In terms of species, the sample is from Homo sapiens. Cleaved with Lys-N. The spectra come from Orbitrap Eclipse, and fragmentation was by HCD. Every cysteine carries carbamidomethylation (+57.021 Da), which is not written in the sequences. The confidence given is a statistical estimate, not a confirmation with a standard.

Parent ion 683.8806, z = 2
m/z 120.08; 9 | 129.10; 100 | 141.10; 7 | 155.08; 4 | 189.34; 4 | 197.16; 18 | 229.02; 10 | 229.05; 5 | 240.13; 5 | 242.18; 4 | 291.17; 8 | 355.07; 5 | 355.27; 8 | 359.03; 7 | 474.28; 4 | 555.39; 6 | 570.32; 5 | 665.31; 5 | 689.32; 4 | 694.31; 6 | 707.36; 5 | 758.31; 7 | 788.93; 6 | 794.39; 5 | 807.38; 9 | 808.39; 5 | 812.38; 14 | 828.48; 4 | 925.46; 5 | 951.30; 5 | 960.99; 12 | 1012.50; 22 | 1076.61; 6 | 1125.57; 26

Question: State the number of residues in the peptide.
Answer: Residues: 13.

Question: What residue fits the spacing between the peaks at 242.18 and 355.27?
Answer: For a gap of 113.09, the match is leucine or isoleucine (L/I), with residue mass 113.08.

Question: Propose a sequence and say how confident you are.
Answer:
1) KIISIFSGTEKGS - 99%

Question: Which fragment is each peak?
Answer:
imm F	120.08
b2	242.18
y3	291.17
b3	355.27
b9(2+)	474.28
b5	555.39
y7	665.31
y8	812.38
b8-18	828.48
y9	925.46
y10	1012.50
b10	1076.61
y11	1125.57

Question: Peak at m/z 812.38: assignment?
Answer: m/z 812.38 is y8: the last 8 residues (FSGTEKGS), charge 1+.